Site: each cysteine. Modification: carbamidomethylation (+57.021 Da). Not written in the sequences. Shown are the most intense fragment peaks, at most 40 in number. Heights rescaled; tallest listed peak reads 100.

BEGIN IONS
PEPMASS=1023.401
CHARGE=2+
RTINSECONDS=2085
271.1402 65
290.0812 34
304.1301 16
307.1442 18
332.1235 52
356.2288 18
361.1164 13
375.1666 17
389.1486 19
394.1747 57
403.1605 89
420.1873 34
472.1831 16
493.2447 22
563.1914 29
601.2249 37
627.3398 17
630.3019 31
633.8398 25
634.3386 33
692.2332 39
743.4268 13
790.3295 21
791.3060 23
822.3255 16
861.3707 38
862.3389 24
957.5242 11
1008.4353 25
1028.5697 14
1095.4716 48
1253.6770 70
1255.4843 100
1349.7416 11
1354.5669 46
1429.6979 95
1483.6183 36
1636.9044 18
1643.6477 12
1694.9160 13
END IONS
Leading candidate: (pyro)-QGYACEVCSFACHVSCK, probability 99%
Modified residues: cyclisation to pyroglutamate on the N-terminus | Formula: C84H124N24O28S4 | Theoretical neutral mass: 2044.7900 Da | Cleavages seen: 13 of 16 | Source protein: Serine/threonine-protein kinase MRCK beta (CDC42BPB, Q9Y5S2) | Protein positions: 1052-1068 | Measured neutral mass: 2044.787 Da | Residues the ladder does not order: Q1-Y3, C16-K17
Ion assignments: int(CE) = 290.0812 | a3+ = 304.1301 | y2+ = 307.1442 | b3+ = 332.1235 | int(ACE) = 361.1164 | a4+ = 375.1666 | int(CEV) = 389.1486 | y3+ = 394.1747 | b4+ = 403.1605 | y4+ = 493.2447 | b5+ = 563.1914 | y5+ = 630.3019 | b6+ = 692.2332 | y6+ = 790.3295 | b7+ = 791.3060 | y13++ = 822.3255 | y7+ = 861.3707 | y8+ = 1008.4353 | y9+ = 1095.4716 | y11+ = 1354.5669 | y12+ = 1483.6183 | y13+ = 1643.6477

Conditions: Biological source: Homo sapiens. Experimental condition: run type: fraction series; strain: MHCC97H; material: cells; health: hepatocellular carcinoma; method: Q Exactive, data-dependent LC-MS/MS; fraction: fraction 6. Ion dissociation was performed by HCD.